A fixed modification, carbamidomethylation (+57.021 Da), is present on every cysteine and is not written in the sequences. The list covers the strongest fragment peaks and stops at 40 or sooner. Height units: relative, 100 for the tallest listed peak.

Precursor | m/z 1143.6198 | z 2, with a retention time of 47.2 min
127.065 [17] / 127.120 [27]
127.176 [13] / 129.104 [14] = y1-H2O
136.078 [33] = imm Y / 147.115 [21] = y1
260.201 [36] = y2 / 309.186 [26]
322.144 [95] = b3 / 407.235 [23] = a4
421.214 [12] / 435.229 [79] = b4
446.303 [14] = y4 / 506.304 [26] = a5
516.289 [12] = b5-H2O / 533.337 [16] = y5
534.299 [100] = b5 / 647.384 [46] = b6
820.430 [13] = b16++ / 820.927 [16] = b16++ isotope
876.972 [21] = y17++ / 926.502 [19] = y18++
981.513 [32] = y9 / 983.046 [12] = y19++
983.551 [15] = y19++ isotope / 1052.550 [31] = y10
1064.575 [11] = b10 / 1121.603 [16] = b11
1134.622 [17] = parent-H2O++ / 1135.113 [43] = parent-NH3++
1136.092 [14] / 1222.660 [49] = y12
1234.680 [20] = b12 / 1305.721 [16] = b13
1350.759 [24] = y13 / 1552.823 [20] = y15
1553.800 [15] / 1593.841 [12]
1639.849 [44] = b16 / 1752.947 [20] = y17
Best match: TGYIVISSDKGLAGNYNSSVIK - 99%
Formula: C101H164N26O34; Intensity explained: 88%; Bond coverage: 15 of 21; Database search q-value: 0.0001; Neutral mass: 2285.225 Da; Residues the ladder does not order: T1-Y3, S8-D9, G14-Y16, S19-V20

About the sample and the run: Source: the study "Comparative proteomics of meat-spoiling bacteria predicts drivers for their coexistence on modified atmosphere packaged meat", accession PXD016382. The sample: material: bacterial cells; medium: meat simulation medium; time: exponential growth phase. Proteolysis was carried out with trypsin. Instrument: Q Exactive HF-X, HCD.